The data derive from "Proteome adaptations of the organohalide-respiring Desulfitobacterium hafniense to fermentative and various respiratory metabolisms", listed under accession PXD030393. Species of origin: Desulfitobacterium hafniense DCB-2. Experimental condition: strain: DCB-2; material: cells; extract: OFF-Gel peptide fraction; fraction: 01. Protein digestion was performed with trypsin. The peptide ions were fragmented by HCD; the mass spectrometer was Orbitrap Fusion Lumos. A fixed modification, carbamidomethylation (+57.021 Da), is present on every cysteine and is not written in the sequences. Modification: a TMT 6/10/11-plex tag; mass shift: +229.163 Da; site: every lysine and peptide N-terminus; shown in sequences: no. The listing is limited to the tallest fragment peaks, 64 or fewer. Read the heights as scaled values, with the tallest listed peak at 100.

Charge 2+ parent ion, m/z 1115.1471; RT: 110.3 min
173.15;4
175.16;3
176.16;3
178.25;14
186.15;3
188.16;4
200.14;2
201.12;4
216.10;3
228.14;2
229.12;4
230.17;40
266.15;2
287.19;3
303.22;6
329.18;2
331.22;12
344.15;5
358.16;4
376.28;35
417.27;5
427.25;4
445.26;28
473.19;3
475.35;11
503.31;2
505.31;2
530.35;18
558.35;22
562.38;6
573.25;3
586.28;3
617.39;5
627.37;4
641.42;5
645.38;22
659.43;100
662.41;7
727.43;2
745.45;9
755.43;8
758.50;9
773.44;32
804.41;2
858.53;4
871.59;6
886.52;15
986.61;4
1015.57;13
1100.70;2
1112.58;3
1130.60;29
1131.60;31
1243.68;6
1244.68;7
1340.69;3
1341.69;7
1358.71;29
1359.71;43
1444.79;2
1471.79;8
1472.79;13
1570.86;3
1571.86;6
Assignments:
mz,ion
376.28,y1
475.35,y2
562.38,y3
659.43,y4
758.50,y5
871.59,y6
986.61,y7
331.22,b1
445.26,b2
558.35,b3
645.38,b4
773.44,b5
886.52,b6
1015.57,b7
1130.60,b8
1243.68,b9
1358.71,b10
1471.79,b11
1570.86,b12
641.42,y4-H2O
427.25,b2-H2O
627.37,b4-H2O
755.43,b5-H2O
1112.58,b8-H2O
1340.69,b10-H2O
1341.69,b10-NH3
303.22,a1
417.27,a2
530.35,a3
617.39,a4
745.45,a5
858.53,a6
200.14,internal NL-CO
201.12,internal LS
216.10,internal SQ
228.14,internal NL
229.12,internal DI
329.18,internal LSQ
344.15,internal DID
358.16,internal LED
473.19,internal EDID
230.17,intact tag
1131.60,b8 iso1
1244.68,b9 iso1
1359.71,b10 iso1
1472.79,b11 iso1
Interpretation: TNLSQLEDIDLVPSVK (very strong)
Modifications: only the fixed ones; Molecular formula: C93[13C]8H171N21[15N]2O32; Protein: Ferredoxin (Dhaf_3310, B8G2H8); Position in protein: 100-115; Order not fixed by the main ion series: none